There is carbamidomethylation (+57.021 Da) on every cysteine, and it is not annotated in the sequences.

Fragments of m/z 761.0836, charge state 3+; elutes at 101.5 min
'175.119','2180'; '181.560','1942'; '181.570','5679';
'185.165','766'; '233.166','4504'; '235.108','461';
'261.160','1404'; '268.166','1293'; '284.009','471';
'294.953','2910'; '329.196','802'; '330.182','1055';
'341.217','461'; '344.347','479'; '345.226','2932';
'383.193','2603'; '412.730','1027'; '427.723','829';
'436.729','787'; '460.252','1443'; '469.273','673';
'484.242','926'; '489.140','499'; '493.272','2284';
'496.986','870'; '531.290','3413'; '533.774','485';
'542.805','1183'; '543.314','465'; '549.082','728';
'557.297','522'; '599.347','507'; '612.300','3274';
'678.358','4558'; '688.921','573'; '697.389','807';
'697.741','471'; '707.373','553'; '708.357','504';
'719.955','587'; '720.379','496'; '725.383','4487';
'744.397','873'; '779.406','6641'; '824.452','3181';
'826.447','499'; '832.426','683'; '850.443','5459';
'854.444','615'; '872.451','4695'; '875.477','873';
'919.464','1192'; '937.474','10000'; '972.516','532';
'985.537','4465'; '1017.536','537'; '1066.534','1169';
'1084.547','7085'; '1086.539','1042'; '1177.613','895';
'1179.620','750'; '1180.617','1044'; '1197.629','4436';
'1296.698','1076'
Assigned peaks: 175.119 [y1] | 233.166 [a2] | 235.108 [int(FS)] | 261.160 [b2] | 268.166 [int(PK(ac))] | 341.217 [int(QLV)] | 345.226 [y3] | 383.193 [int(PK(ac)D)] | 427.723 [b7-18^2] | 436.729 [b7^2] | 460.252 [y4] | 484.242 [int(PK(ac)DT)] | 493.272 [b8^2] | 531.290 [y5] | 533.774 [y10-18^2] | 542.805 [b9^2] | 599.347 [b10^2] | 612.300 [int(PK(ac)DTQ)] | 678.358 [y6] | 725.383 [int(PK(ac)DTQL)] | 744.397 [b6] | 779.406 [y7] | 832.426 [y8-18] | 850.443 [y8] | 854.444 [b7-18] | 872.451 [b7] | 919.464 [y9-18] | 937.474 [y9] | 985.537 [b8] | 1066.534 [y10-18] | 1084.547 [y10] | 1179.620 [y11-18] | 1180.617 [y11-18 M+1] | 1197.629 [y11] | 1296.698 [y12]
Plausible peptides:
- FLPK(ac)DTQLVLFSATFADAVR, 0.98
Mods: acetylation on K4; Formula: C107H165N25O30; Monoisotopic mass: 2280.2154 Da; Share of listed intensity explained: 75%; Cleavages seen: 14 of 19; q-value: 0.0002; Protein: ATP-dependent RNA helicase DBP5 (DBP5, P20449); Position in protein: 260-279; Stretches of unproven order: F1-L2, P3-T6, A18-V19

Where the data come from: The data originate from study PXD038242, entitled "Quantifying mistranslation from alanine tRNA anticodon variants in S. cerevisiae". The sample was prepared from Saccharomyces cerevisiae. The sample: material: cells; medium: medium lacking leucine and uracil. Digested with trypsin. Acquisition: HCD on Orbitrap Eclipse.